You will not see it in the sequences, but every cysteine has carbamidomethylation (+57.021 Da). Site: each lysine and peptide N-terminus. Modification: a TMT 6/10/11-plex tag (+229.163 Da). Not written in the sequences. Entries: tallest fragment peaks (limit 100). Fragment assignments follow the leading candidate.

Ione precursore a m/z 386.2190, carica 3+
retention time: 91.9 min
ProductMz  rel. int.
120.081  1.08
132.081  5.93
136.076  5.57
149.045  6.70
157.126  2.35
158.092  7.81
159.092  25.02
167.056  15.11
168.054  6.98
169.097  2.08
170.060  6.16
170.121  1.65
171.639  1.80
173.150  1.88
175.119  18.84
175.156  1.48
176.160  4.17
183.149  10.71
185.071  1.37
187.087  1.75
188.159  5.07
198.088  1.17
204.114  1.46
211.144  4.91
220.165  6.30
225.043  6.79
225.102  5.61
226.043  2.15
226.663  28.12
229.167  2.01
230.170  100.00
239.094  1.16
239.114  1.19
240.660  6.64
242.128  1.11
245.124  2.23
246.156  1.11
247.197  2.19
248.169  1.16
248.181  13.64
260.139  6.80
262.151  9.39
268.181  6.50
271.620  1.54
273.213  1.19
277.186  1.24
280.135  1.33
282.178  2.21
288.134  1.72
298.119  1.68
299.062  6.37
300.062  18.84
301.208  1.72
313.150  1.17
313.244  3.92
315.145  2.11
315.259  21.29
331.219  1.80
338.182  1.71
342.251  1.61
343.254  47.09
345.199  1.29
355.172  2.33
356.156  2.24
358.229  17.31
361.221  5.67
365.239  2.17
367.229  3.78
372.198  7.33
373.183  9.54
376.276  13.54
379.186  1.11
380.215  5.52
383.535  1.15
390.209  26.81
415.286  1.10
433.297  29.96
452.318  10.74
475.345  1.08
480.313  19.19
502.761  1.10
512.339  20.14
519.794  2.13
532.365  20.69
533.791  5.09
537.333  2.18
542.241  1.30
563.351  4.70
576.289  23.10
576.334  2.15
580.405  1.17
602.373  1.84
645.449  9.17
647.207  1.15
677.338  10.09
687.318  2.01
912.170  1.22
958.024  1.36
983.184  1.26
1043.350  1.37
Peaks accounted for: 158.092: y1-NH3, 159.092: imm. W, 175.119: y1, 230.170: intact tag, 240.660: b2(2+), 245.124: y2-NH3, 262.151: y2, 280.135: y4-NH3(2+), 282.178: b3-H2O(2+), 315.259: a1, 343.254: b1, 372.198: y3-H2O, 373.183: y3-NH3, 380.215: precursor-H2O(3+), 390.209: y3, 452.318: a2, 480.313: b2, 563.351: b3-H2O, 576.289: y4, 677.338: y5
What it could be:
  LHTWQSR (99%)
Chemical formula: C49[13C]4H82N15[15N]O13 | Monoisotopic mass: 1155.6352 Da | Error: -0.0 ppm | Matched intensity: 49% | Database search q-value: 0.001 | Protein: General transcription factor IIH subunit 1 (GTF2H1, P32780) | Protein positions: 536-542 | Organism: Homo sapiens | Neutral mass: 1155.635 Da

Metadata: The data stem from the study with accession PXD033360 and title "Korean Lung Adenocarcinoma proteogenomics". In terms of species, the sample is from Homo sapiens. The sample: material: lung tissue; clinical group: never-smoker lung adenocarcinoma without EGFR or ALK alteration; extract: tryptic peptides, high-pH reversed-phase fraction, global proteome; fraction: 13. Peptides were produced with trypsin as the protease. The spectra come from Q Exactive, and fragmentation was by HCD.